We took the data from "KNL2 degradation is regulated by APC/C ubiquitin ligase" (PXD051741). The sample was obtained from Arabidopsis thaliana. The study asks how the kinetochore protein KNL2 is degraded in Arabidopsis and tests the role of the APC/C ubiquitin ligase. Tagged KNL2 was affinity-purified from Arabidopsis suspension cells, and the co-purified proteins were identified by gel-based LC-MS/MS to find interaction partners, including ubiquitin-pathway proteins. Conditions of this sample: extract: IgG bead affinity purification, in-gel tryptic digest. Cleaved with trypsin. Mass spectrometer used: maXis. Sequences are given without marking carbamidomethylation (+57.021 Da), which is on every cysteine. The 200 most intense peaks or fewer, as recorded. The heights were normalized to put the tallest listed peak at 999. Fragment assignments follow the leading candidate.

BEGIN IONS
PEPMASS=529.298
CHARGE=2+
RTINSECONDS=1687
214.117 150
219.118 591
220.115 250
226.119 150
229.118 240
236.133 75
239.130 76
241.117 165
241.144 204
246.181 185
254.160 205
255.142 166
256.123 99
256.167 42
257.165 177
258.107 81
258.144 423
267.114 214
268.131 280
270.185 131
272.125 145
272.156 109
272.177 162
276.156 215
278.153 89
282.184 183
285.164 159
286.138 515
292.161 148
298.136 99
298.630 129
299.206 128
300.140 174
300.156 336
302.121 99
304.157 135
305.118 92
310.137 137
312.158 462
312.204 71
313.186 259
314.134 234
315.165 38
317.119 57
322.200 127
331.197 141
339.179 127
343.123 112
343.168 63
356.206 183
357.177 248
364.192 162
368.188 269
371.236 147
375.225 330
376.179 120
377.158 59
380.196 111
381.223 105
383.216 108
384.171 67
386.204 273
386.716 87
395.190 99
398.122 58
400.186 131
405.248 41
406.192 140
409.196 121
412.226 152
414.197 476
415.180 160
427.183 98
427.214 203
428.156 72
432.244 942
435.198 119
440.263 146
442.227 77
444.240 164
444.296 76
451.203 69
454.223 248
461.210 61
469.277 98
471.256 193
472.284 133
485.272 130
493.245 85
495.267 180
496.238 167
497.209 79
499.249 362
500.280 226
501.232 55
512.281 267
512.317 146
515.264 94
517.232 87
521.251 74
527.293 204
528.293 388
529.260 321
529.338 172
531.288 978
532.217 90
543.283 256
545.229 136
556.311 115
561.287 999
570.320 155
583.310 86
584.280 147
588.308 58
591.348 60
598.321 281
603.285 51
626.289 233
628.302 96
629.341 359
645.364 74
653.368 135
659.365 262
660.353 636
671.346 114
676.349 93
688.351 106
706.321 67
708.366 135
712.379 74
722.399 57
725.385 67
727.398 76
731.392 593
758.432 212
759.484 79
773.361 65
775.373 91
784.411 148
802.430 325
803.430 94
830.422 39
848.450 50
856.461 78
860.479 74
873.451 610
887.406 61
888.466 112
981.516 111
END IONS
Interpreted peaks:
276.156  y2 +EK
375.225  y3 +V
432.244  y4 +G
561.287  y5 +E
660.353  y6 +V
731.392  y7 +A
802.430  y8 +A
256.167  b3 +ALA
258.144  y2-H2O
543.283  y5-H2O
784.411  y8-H2O
485.272  y10-NH3^2
214.117  internal AAA
286.138  internal VEG
300.156  internal AVE
313.186  internal AAAV
357.177  internal AVEG
415.180  internal EGVE
803.430  y8 iso1
Candidate: ALAAAVEGVEK
Certainty: leaning
Other candidates: AIAAAVEGVEK (doubtful)
Mass alone cannot separate the I and L versions.
Neutral mass: 1056.581 Da